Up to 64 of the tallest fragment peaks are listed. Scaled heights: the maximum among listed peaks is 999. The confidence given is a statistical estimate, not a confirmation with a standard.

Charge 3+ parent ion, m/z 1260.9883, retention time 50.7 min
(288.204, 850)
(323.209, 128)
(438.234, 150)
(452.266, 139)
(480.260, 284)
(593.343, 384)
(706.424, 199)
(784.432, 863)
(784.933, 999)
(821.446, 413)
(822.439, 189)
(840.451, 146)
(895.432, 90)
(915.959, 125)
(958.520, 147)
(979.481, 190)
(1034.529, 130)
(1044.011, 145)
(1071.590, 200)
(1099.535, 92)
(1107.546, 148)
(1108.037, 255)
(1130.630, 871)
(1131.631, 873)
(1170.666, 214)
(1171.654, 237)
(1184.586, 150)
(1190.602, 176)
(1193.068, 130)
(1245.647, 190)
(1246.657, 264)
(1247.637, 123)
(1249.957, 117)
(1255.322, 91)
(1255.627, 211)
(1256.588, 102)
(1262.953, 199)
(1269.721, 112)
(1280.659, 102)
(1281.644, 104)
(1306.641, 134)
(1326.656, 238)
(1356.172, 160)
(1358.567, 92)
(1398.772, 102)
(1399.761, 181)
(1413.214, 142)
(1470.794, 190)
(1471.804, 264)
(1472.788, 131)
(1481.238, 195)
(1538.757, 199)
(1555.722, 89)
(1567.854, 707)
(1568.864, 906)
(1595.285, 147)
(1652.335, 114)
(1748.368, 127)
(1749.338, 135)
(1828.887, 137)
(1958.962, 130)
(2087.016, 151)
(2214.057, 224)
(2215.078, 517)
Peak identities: [(288.204, "y2 +LR"), (1130.630, "y10"), (1245.647, "y11 +D"), (1470.794, "y13 +PK"), (1567.854, "y14 +P"), (784.432, "y14^2+"), (1034.529, "y18^2+"), (1256.588, "y22^2+"), (480.260, "b4"), (593.343, "b5 +L"), (706.424, "b6 +I"), (821.446, "b7 +N[Deamidated]"), (958.520, "b8 +H"), (1071.590, "b9 +I"), (1170.666, "b10 +V"), (1269.721, "b11 +V"), (1398.772, "b12 +E"), (1828.887, "b16"), (979.481, "b17^2+ +E"), (2214.057, "b19 +QQ"), (1107.546, "b19^2+"), (452.266, "a4"), (1255.322, "prec-NH3^3+"), (323.209, "PPK internal"), (438.234, "PPKD internal"), (784.933, "y14^2+ M+1"), (1131.631, "y10 M+1"), (1246.657, "y11 M+1"), (1471.804, "y13 M+1"), (1568.864, "y14 M+1"), (2215.078, "b19 M+1")]
Possible sequences:
* TLQHLIN[Deamidated]HIVVEGEEDEQQPPKDPLVSMVTDLR, probability 98%
PTMs: deamidation on N7 | Chemical formula: C164H266N44O56S | Precursor error: +10.3 ppm | Intensity explained: 69% | Bond coverage: 17 of 32 | Residues whose order the peaks leave open: T1-H4, G13-E15, P21-K22, P24-D31, L32-R33

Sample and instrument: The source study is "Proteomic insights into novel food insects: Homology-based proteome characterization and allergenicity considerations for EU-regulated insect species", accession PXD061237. The sample: material: dried whole insect powder. The proteins had been digested by trypsin. Data acquired on Q Exactive HF.